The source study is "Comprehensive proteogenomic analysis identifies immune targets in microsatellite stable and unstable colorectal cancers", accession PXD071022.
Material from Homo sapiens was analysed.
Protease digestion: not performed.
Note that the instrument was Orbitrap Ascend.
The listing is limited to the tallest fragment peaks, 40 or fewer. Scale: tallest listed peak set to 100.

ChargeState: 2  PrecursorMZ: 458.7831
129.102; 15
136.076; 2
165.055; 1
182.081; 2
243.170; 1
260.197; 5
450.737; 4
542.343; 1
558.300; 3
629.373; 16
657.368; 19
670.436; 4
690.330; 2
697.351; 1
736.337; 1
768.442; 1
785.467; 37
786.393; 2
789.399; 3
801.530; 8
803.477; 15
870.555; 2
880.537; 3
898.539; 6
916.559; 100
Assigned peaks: p 916.56; b7 785.47; b6 657.37; a6 629.37; y7 801.53; y2 260.20; b5 558.30; b7-NH3 768.44; y2-NH3 243.17
Sequence: DRKTGVKL
Certainty: 85%
Runners-up: DGKTRVKL - 10%
Modified residues: none
Molecular formula: C39H73N13O12
Calculated monoisotopic mass: 915.5502 Da
Intensity explained: 75%
Source protein: Insulin-like growth factor-binding protein 4 (IGFBP4, P22692)
Location: 230-237
Protein's organism: Homo sapiens
Order not fixed by the main ion series: R2-G5